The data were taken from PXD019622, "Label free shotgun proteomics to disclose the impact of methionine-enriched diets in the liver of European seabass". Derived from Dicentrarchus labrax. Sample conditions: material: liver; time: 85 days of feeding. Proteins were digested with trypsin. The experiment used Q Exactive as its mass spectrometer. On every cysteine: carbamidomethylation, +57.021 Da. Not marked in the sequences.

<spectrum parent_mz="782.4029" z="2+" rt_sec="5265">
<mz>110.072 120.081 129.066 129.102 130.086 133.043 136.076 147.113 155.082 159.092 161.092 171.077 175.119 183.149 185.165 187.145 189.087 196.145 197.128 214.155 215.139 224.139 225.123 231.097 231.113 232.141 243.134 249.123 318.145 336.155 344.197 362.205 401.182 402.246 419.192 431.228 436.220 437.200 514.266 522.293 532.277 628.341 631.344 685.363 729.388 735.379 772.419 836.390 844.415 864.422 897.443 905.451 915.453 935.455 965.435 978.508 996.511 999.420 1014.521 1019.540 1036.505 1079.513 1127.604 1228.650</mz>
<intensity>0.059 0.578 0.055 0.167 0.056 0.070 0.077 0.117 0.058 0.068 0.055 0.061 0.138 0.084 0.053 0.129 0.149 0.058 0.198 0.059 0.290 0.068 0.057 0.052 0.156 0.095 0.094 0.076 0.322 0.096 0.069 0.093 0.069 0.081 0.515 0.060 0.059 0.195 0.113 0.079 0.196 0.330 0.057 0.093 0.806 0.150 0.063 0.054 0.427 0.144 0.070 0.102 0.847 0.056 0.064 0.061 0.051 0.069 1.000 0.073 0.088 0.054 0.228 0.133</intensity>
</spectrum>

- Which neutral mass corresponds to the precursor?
  In daltons, 1562.791, from (m/z − 1.00728) × 2.

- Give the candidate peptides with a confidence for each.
  TSFTIVADTPENLR
Est. probability: 0.99

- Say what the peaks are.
  120.08 → imm F
161.09 → a2+
171.08 → b2-H2O+
175.12 → y1+
187.15 → internal-TI-CO
189.09 → b2+
197.13 → internal-TI-H2O
215.14 → internal-TI
231.11 → internal-FT-H2O
249.12 → internal-FT
318.15 → b3-H2O+
336.16 → b3+
344.20 → internal-FTI-H2O
362.21 → internal-FTI
402.25 → y3+
419.19 → b4-H2O+
437.20 → b4+
514.27 → y4-NH3+
532.28 → b5-H2O+
628.34 → y5+
631.34 → b6-H2O+
729.39 → y6+
844.42 → y7+
897.44 → y8-H2O+
915.45 → y8+
996.51 → y9-H2O+
1014.52 → y9+
1127.60 → y10+
1228.65 → y11+

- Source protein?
  LIM zinc-binding domain-containing Nebulette-like (A0A8P4KT11), residues 60 to 73.

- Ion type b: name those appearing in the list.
  b2, b3 and b4.